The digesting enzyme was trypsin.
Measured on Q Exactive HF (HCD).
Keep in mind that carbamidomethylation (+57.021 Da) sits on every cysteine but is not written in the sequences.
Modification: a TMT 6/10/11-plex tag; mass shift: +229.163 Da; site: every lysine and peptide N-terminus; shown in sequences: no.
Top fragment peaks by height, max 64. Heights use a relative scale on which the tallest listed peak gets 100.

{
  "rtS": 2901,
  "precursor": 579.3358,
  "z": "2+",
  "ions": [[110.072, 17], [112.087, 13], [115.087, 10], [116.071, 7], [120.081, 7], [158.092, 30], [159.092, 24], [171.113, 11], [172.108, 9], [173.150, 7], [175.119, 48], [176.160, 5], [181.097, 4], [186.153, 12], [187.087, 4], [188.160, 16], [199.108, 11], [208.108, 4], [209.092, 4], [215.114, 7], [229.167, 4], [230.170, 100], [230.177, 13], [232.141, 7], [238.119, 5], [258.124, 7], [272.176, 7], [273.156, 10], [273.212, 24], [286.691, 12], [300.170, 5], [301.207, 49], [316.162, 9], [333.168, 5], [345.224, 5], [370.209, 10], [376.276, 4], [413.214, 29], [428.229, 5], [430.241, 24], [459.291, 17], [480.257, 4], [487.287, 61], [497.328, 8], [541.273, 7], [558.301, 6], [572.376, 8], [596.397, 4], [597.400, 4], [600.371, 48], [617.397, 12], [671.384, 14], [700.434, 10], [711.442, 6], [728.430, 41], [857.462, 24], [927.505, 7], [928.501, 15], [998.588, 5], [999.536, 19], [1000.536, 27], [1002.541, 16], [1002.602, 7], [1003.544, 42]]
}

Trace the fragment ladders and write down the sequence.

The precursor, m/z 579.3358 with charge state 2+, has neutral mass 1156.657 Da.

y series (read from the C-terminus; start 19.018, water plus a proton):
y1 175.119: +156.101 = R
y2 232.141: +57.022 = G
y4 430.241: +198.100 = a mass that would fit P + T
y5 558.301: +128.060 = Q
y6 671.384: +113.083 = L/I
y7 857.462: +186.078 = W
From the end of the y ladder to the whole peptide (MH+): 300.20 = A with the terminal +229.16

b series | from N-terminus | start H+ (1.007):
b1 301.207: +300.200 = A with the terminal +229.16
b2 487.287: +186.080 = W
b3 600.371: +113.084 = L/I
b4 728.430: +128.059 = Q

These singly charged ions give only part of the sequence: AWLQ<gap 198.100>GR. Read L as L or I.

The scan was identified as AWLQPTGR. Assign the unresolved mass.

The gap of 198.100 is PT, calculated 198.100.
Calculated mass 1156.656 Da; observed 1156.657 Da.

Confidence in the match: 0.99
Peak assignments: {"175.119": "y1", "232.141": "y2", "430.241": "y4", "558.301": "y5", "671.384": "y6", "857.462": "y7", "301.207": "b1", "487.287": "b2", "600.371": "b3", "728.430": "b4", "158.092": "y1-NH3", "215.114": "y2-NH3", "316.162": "y3-NH3", "413.214": "y4-NH3", "541.273": "y5-NH3", "273.212": "a1", "459.291": "a2", "572.376": "a3", "700.434": "a4", "171.113": "internal PT-CO", "181.097": "internal PT-H2O", "199.108": "internal PT", "272.176": "internal WL-CO", "300.170": "internal WL", "428.229": "internal WLQ", "112.087": "R-NH3 immonium", "159.092": "W immonium", "230.170": "intact tag"}